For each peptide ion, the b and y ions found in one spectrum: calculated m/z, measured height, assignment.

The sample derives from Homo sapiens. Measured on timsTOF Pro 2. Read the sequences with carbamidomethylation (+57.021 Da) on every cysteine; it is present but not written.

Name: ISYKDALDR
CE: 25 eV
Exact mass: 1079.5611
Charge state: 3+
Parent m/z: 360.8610
MZ & int & Annotation \\
290.146 & 58 & y2 \\
359.198 & 57 & y6^2 \\
364.187 & 47 & b3 \\
403.230 & 48 & y3 \\
440.730 & 48 & y7^2 \\
474.267 & 100 & y4 \\
589.294 & 92 & y5 \\
678.346 & 25 & b6 \\
717.389 & 37 & y6 \\
880.452 & 17 & y7 \\

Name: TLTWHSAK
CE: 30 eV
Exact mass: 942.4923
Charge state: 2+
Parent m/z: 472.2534
MZ & int & Annotation \\
305.182 & 54 & y3 \\
316.187 & 56 & b3 \\
502.266 & 41 & b4 \\
628.320 & 76 & y5 \\
729.368 & 100 & y6 \\
842.452 & 63 & y7 \\

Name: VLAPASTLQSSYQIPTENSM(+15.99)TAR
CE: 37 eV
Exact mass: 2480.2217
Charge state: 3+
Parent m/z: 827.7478
MZ & int & Annotation \\
511.732 & 100 & y9^2 \\
640.366 & 94 & b7 \\
753.451 & 69 & b8 \\
881.509 & 71 & b9 \\
921.439 & 8 & y16^2 \\
968.541 & 66 & b10 \\
1015.478 & 73 & y18^2 \\
1022.457 & 77 & y9 \\
1055.573 & 38 & b11 \\
1135.042 & 8 & y21^2 \\
1135.541 & 38 & y10 \\
1218.636 & 43 & b12 \\
1346.695 & 42 & b13 \\

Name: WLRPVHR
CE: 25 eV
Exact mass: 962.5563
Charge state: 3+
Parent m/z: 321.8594
MZ & int & Annotation \\
254.653 & 27 & y4^2 \\
312.178 & 26 & y2 \\
332.704 & 18 & y5^2 \\
389.246 & 60 & y6^2 \\
411.246 & 41 & y3 \\
508.299 & 100 & y4 \\

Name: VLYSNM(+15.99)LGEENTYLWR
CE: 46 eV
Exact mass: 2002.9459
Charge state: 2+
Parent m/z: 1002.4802
MZ & int & Annotation \\
213.160 & 50 & b2 \\
361.198 & 47 & y2 \\
376.223 & 97 & b3 \\
463.255 & 38 & b4 \\
474.282 & 78 & y3 \\
577.298 & 28 & b5 \\
637.346 & 30 & y4 \\
724.333 & 42 & b6 \\
738.393 & 27 & y5 \\
837.417 & 100 & b7 \\
852.436 & 33 & y6 \\
894.439 & 15 & b8 \\
981.479 & 27 & y7 \\
1023.482 & 46 & b9 \\
1110.521 & 35 & y8 \\
1152.524 & 28 & b10 \\
1167.543 & 68 & y9 \\
1266.567 & 27 & b11 \\
1280.627 & 40 & y10 \\
1367.615 & 29 & b12 \\
1427.662 & 9 & y11 \\
1541.705 & 19 & y12 \\

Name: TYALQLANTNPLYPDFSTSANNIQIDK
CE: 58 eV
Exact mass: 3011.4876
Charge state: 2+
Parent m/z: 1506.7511
MZ & int & Annotation \\
577.298 & 48 & b5 \\
690.382 & 75 & b6 \\
761.419 & 42 & b7 \\
844.452 & 100 & y7 \\
875.462 & 71 & b8 \\
915.489 & 70 & y8 \\
976.510 & 77 & b9 \\
1002.521 & 63 & y9 \\
1090.553 & 67 & b10 \\
1103.569 & 45 & y10 \\
1463.753 & 13 & b13 \\
1549.749 & 45 & y14 \\

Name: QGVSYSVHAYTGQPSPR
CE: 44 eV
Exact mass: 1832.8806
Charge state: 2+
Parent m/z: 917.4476
MZ & int & Annotation \\
272.172 & 9 & y2 \\
456.257 & 68 & y4 \\
584.315 & 45 & y5 \\
641.337 & 58 & y6 \\
721.352 & 75 & b7 \\
742.384 & 58 & y7 \\
858.410 & 90 & b8 \\
905.448 & 75 & y8 \\
929.448 & 100 & b9 \\
976.485 & 77 & y9 \\
1113.544 & 59 & y10 \\
1212.612 & 20 & y11 \\
1250.580 & 34 & b12 \\
1299.644 & 24 & y12 \\

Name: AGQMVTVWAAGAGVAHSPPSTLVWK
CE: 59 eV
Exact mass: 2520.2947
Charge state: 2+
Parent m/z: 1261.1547
MZ & int & Annotation \\
257.124 & 76 & b3 \\
333.192 & 65 & y2 \\
388.165 & 100 & b4 \\
487.233 & 42 & b5 \\
588.281 & 54 & b6 \\
646.392 & 59 & y5 \\
687.349 & 82 & b7 \\
873.429 & 65 & b8 \\
927.530 & 38 & y8 \\
944.466 & 68 & b9 \\
1014.562 & 41 & y9 \\
1015.503 & 52 & b10 \\
1072.524 & 45 & b11 \\
1143.562 & 43 & b12 \\
1222.658 & 60 & y11 \\
1321.726 & 30 & y12 \\
1378.748 & 48 & y13 \\
1506.806 & 68 & y15 \\

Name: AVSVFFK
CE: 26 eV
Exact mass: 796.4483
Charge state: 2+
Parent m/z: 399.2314
MZ & int & Annotation \\
294.181 & 15 & y2 \\
441.250 & 37 & y3 \\
504.282 & 14 & b5 \\
540.318 & 15 & y4 \\
627.350 & 100 & y5 \\
726.419 & 7 & y6 \\